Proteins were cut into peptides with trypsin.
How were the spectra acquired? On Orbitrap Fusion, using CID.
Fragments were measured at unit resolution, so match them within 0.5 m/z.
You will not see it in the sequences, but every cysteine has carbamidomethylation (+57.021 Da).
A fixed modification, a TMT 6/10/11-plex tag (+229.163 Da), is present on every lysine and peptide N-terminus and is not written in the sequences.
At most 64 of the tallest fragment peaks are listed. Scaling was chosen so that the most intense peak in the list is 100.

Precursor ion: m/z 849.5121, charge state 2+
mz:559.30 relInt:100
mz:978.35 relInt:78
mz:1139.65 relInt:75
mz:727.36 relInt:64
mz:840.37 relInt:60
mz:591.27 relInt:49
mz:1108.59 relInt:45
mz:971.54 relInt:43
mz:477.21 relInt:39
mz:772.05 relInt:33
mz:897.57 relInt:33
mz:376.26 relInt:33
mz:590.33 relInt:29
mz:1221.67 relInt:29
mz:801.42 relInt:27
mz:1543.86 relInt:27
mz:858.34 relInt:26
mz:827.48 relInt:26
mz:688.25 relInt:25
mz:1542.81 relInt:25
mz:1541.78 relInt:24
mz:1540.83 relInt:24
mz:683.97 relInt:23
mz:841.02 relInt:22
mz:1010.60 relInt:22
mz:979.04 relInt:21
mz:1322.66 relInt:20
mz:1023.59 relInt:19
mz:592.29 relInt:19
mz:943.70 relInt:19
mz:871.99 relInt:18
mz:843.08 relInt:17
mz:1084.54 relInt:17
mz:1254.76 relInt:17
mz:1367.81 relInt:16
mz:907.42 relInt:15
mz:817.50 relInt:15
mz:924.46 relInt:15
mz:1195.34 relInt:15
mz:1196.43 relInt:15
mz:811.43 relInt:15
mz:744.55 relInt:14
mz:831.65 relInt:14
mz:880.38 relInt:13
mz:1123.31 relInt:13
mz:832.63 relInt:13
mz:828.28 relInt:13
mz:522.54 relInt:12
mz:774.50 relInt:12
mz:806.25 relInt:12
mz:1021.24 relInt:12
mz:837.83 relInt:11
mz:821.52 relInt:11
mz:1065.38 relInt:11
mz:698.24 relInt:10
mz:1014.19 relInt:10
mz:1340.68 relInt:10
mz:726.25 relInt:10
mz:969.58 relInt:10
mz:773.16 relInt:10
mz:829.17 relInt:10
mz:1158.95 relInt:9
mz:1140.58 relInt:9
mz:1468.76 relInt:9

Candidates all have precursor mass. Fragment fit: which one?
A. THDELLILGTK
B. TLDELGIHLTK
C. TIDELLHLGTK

The answer is B. Number of matched b and y ions: 6 for A, 19 for B and 13 for C.

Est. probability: 0.99
Fragment assignments: 376.26: y1, 477.21: y2, 559.30: b3, 590.33: y3, 688.25: b4, 727.36: y4, 801.42: b5, 858.34: b6, 897.57: y6, 971.54: b7, 1010.60: y7, 1108.59: b8, 1139.65: y8, 1140.58: y8 iso1, 1221.67: b9, 1254.76: y9, 1322.66: b10, 1367.81: y10